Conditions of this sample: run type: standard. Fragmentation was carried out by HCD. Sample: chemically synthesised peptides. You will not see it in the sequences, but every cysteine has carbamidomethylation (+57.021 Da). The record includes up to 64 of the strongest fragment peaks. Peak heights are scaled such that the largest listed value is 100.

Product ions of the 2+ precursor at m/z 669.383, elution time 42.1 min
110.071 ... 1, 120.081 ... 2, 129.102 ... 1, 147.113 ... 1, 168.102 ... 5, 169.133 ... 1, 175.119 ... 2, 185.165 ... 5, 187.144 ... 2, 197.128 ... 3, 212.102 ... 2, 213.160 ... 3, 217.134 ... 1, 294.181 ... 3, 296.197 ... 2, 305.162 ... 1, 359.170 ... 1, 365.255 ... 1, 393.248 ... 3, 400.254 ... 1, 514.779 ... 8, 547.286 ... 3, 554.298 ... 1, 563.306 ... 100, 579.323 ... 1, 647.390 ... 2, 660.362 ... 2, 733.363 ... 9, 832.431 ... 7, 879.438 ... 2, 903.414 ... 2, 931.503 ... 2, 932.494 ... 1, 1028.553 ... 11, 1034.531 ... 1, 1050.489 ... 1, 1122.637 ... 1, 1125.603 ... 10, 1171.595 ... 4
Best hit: VLPPVVWSTPSR
Estimated confidence: 99%
Other possibilities: -
Modified residues: none | Calculated monoisotopic mass: 1336.7503 Da | Intensity explained: 82% | Bond coverage: 7 of 11 | Residues the ladder does not order: V1-L2, S8-S11
Peak assignments:
- y1, 175.119
- y5, 547.286
- y6, 733.363
- y7, 832.431
- y8, 931.503
- y9, 1028.553
- y9^2, 514.779
- y10, 1125.603
- y10^2, 563.306
- b2, 213.160
- y10-H2O^2, 554.298
- a2, 185.165
- internal PV-CO, 169.133
- internal PV, 197.128
- internal PPV, 294.181
- internal PVV, 296.197
- internal PPVV, 393.248